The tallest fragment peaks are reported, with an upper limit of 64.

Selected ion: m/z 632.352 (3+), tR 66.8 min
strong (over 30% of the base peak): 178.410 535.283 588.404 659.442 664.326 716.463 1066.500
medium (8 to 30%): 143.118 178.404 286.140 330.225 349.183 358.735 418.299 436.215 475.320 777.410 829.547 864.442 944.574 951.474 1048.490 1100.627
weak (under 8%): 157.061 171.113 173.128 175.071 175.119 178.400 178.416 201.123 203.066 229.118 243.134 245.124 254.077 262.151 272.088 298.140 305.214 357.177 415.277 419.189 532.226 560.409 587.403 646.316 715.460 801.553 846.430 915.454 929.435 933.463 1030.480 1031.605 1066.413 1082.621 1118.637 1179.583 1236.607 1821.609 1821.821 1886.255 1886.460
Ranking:
1. [TMTpro]-LGLAGIDSSLEVSSSR | 0.99
Modifications: a TMTpro tag on the N-terminus; Elemental formula: C74[13C]7H140N20[15N]2O29; Calculated mass: 1894.0332 Da; Matched intensity: 80%; Cleavages seen: 15 of 15; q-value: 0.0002; Protein's organism: Homo sapiens; Order not shown by the fragments: none
Fragment matches:
| m/z | ion |
|---|---|
| 143.118 | internal GL-CO |
| 157.061 | internal SS-H2O |
| 171.113 | internal GL |
| 173.128 | internal SL-CO |
| 175.071 | internal SS |
| 175.119 | y1 |
| 201.123 | internal SL |
| 203.066 | internal DS |
| 229.118 | internal ID |
| 243.134 | internal LE |
| 245.124 | y2-NH3 |
| 262.151 | y2 |
| 286.140 | internal GID |
| 305.214 | whole tag |
| 349.183 | y3 |
| 357.177 | internal AGID |
| 418.299 | b1 |
| 419.189 | y4-NH3 |
| 436.215 | y4 |
| 475.320 | b2 |
| 535.283 | y5 |
| 560.409 | a3 |
| 588.404 | b3 |
| 646.316 | y6-H2O |
| 659.442 | b4 |
| 664.326 | y6 |
| 716.463 | b5 |
| 777.410 | y7 |
| 801.553 | a6 |
| 829.547 | b6 |
| 846.430 | y8-H2O |
| 864.442 | y8 |
| 933.463 | y9-H2O |
| 944.574 | b7 |
| 951.474 | y9 |
| 1031.605 | b8 |
| 1048.490 | y10-H2O |
| 1066.500 | y10 |
| 1100.627 | b9-H2O |
| 1118.637 | b9 |
| 1179.583 | y11 |
| 1236.607 | y12 |

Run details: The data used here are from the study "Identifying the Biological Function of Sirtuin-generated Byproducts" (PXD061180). The sample comes from Homo sapiens. Recorded for this sample: strain: HCT116; material: cell lysate; extract: soluble fraction after 48-58 °C heat gradient; multiplexed treatments: water control, O-acetyl-ADP-ribose, ADP-ribose, nicotinamide, NAD, AMP (1 mM each). The protease used was trypsin. Setup: Orbitrap Fusion Lumos, HCD.